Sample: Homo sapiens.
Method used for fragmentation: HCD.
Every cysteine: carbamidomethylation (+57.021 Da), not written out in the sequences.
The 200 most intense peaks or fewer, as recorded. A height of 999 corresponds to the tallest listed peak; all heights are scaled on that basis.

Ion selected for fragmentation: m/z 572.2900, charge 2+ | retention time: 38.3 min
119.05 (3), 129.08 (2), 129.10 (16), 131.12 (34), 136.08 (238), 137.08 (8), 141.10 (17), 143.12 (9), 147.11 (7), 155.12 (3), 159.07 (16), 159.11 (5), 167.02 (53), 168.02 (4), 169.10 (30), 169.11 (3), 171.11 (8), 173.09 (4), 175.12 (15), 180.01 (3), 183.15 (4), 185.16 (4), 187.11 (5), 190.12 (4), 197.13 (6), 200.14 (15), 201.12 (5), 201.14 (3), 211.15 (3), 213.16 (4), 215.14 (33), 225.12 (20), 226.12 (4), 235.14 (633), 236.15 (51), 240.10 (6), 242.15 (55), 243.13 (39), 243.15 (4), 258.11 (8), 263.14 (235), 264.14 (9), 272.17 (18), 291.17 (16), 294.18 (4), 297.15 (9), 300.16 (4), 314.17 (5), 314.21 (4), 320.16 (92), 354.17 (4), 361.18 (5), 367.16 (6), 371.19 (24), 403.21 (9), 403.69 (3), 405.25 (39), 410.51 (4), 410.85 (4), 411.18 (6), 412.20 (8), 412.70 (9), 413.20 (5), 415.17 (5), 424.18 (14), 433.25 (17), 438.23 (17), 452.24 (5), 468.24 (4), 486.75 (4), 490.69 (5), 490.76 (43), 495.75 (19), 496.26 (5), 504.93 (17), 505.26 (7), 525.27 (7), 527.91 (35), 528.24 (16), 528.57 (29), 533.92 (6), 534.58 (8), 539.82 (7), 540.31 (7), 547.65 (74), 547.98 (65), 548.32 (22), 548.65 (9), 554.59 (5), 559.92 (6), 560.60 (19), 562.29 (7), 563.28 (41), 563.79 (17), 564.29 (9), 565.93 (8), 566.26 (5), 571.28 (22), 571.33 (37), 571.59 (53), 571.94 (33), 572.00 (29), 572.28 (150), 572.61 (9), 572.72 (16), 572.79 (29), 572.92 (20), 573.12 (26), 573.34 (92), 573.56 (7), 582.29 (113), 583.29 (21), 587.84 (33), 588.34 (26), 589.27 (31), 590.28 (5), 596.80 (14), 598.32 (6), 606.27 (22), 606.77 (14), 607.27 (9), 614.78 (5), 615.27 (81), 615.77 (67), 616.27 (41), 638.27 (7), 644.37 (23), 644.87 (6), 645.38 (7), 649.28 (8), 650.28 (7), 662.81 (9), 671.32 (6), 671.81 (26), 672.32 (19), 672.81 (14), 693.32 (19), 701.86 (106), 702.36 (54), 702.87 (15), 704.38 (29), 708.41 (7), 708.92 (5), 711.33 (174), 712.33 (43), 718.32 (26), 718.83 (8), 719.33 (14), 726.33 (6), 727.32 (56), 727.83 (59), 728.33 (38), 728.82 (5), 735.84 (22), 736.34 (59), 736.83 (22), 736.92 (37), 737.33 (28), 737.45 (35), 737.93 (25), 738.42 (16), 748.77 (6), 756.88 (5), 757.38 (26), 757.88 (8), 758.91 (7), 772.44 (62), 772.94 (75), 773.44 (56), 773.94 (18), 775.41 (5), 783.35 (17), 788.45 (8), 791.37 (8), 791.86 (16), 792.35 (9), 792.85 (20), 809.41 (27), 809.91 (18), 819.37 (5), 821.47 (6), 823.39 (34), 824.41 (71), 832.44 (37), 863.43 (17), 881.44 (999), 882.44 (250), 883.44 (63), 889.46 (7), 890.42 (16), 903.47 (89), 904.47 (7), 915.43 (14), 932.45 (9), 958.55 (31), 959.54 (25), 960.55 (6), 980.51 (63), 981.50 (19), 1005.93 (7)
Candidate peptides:
1) YVGLEGSFGSK	99%
Mods: none; Formula: C52H78N12O17; Monoisotopic mass: 1142.5608 Da; Precursor mass error: +4.1 ppm; Bond coverage: 9 of 10; Source protein: DNA replication licensing factor MCM3 (MCM3, P25205); Protein positions: 99-109; Neutral mass: 1142.565 Da; Order taken from the database: G9-S10
Peak labels: 147.11: y1 +K | 291.17: y3 +GS | 438.23: y4 +F | 525.27: y5 +S | 582.29: y6 +G | 711.33: y7 +E | 881.44: y9 +GL | 980.51: y10 +V | 490.76: y10++ | 263.14: b2 +YV | 320.16: b3 +G | 433.25: b4 +L | 562.29: b5 +E | 129.10: y1-H2O | 693.32: y7-H2O | 863.43: y9-H2O | 235.14: a2 | 405.25: a4 | 563.28: p-H2O++ | 143.12: GL-CO internal | 171.11: GL internal | 215.14: LE-CO internal | 225.12: LE-H2O internal | 243.13: LE internal | 300.16: GLE internal | 136.08: imm. Y | 137.08: imm. Y iso1 | 236.15: a2 iso1 | 264.14: b2 iso1 | 563.79: p-H2O++ iso1 | 564.29: p-H2O++ iso2 | 583.29: y6 iso1 | 712.33: y7 iso1 | 882.44: y9 iso1 | 883.44: y9 iso2